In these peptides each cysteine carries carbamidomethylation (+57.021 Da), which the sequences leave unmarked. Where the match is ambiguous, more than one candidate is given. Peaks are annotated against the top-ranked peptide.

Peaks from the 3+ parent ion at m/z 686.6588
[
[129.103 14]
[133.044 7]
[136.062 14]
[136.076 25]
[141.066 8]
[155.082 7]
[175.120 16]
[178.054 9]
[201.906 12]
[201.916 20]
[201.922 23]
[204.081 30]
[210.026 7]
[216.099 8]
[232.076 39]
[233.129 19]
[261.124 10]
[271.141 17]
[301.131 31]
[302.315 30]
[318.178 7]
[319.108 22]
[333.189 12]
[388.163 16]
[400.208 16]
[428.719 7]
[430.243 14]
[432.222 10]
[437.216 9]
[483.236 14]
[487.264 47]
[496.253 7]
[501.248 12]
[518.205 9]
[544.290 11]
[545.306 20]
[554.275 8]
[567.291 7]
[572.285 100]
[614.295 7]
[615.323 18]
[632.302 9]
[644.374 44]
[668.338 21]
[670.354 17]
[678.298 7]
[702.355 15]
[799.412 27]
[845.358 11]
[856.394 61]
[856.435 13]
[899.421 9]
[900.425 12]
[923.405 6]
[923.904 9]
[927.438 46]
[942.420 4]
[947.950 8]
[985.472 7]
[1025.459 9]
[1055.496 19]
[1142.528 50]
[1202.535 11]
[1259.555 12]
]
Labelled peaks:
ion	m/z
y(1) +R	175.120
y(3) +AS	333.189
y(4) +P	430.243
y(5) +G	487.264
y(6) +Q	615.323
y(7) +S	702.355
y(8) +P	799.412
y(8)^2	400.208
y(9) +G	856.435
y(9)^2	428.719
y(10) +E	985.472
y(18)^2	899.421
y(19)^2 +P	947.950
y(19)^3	632.302
b(2) +YP	261.124
b(6)	614.295
b(11)	1202.535
b(12) +G	1259.555
b(19)^2	942.420
a(2)	233.129
immonium Y	136.076
Possible identities: {"YPGPQAKEDSEGPSQGPASR": 0.99}
Modifications: none
Monoisotopic mass: 2056.9450 Da
Error: +4.6 ppm
Cleavages seen: 12 of 19
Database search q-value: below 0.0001
Observed mass: 2056.955 Da
Stretches of unproven order: G3-A6, K7-S10, A18-S19

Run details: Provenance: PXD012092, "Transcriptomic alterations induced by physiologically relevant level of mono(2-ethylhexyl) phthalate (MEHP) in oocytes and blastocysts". Origin (species): Bos taurus. Experimental condition: material: in vitro matured oocytes (pool of 200). Cleavage enzyme: trypsin. The instrument in this experiment was Q Exactive.